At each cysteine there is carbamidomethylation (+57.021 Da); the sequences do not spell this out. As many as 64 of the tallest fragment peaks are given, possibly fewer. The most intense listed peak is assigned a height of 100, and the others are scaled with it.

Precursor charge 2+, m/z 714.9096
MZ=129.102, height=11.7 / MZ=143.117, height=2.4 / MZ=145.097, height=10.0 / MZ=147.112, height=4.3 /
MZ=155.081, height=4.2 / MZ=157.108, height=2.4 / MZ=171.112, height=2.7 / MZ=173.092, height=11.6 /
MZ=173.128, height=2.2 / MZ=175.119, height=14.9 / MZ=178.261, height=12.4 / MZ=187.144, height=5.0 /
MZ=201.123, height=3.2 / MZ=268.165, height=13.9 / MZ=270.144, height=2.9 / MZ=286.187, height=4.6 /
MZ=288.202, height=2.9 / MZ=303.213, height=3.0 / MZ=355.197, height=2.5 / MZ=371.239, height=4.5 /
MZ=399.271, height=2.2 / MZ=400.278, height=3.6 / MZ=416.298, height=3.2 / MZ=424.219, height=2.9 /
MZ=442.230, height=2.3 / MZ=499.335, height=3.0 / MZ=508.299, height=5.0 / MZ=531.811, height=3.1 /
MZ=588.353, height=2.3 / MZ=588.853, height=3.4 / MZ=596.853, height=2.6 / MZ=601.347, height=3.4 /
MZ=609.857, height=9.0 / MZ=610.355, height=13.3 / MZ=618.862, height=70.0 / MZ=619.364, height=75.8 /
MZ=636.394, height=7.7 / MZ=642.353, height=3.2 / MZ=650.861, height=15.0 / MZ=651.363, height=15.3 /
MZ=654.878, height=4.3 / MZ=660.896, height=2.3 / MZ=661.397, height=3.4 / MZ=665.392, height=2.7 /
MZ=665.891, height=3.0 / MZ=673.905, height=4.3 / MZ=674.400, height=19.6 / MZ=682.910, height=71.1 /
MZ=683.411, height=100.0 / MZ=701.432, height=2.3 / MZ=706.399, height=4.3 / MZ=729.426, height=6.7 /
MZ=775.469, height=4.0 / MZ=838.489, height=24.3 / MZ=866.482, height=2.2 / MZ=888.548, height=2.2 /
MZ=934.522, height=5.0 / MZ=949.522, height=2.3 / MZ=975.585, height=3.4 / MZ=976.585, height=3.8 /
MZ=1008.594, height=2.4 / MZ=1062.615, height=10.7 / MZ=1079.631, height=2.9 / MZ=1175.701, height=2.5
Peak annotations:
ion	m/z
y1	147.112
y2	303.213
y3	416.298
b2	173.092
b7	729.426
b8	866.482
y1-18	129.102
y2-17	286.187
y3-17	399.271
y4-64	499.335
y5-64	636.394
b2-18	155.081
b3-18	268.165
b4-18	355.197
b5-18	442.230
b9-64	949.522
a2	145.097
a7	701.432
a8	838.489
p-64(2+)	682.910
p-17(2+)	706.399
p-64(2+) isotope	683.411
Assignment: ATLSSIRHM(ox)IRK, probability 0.90
Modified residues: oxidation on M9
Elemental formula: C60H109N21O17S
Mass error: +1.1 ppm
Backbone bonds with an ion: 6 of 11
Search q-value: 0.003
Measured neutral mass: 1427.805 Da

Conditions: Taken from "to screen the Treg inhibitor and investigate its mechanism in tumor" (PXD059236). Species: Homo sapiens. Conditions of this sample: strain: HEK293T expressing RUNX1-Clu-Myc; genotype: overexpression of RUNX1-Clu-Myc; treatment: MG132 then Lanatoside C; dose: MG132 5 µM; time: MG132 1 h, then Lanatoside C 6 h. Proteolysis was carried out with trypsin. Data were collected with HCD fragmentation on Orbitrap Fusion Lumos.